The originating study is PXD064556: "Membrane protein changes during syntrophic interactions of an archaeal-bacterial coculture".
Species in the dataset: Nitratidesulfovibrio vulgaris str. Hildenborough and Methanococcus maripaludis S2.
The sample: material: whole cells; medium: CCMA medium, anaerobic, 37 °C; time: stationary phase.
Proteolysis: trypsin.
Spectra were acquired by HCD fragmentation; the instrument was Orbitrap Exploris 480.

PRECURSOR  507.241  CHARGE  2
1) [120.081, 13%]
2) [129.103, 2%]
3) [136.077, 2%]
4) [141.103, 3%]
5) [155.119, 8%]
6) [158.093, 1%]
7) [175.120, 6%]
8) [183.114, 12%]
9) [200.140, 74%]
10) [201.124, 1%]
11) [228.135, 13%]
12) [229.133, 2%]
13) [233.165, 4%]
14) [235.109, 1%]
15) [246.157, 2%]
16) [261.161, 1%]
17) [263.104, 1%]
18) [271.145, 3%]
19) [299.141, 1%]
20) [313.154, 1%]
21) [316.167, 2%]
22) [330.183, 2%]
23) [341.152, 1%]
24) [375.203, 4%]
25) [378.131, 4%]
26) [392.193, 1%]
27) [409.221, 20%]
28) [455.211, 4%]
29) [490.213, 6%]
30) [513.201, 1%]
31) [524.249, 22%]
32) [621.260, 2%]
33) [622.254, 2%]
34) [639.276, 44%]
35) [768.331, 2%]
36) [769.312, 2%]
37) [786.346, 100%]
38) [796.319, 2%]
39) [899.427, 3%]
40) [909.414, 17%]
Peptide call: NLFDDYAR (firm, 99%)
Modifications: none | Calculated mass: 1012.4614 Da | Cleavages seen: 7 of 7 | Organism: Nitratidesulfovibrio vulgaris | Neutral mass: 1012.467 Da | Order not shown by the fragments: none
Peak identities: 120.081 = Imm-F | 136.077 = Imm-Y | 158.093 = y1-17 | 175.120 = y1 | 200.140 = a2 | 228.135 = b2 | 229.133 = y2-17 | 233.165 = internal-LF-28 | 235.109 = internal-YA | 246.157 = y2 | 261.161 = internal-LF | 263.104 = internal-FD | 375.203 = b3 | 378.131 = internal-FDD | 392.193 = y3-17 | 409.221 = y3 | 524.249 = y4 | 621.260 = y5-18 | 622.254 = y5-17 | 639.276 = y5 | 768.331 = b6 | 769.312 = y6-17 | 786.346 = y6 | 899.427 = y7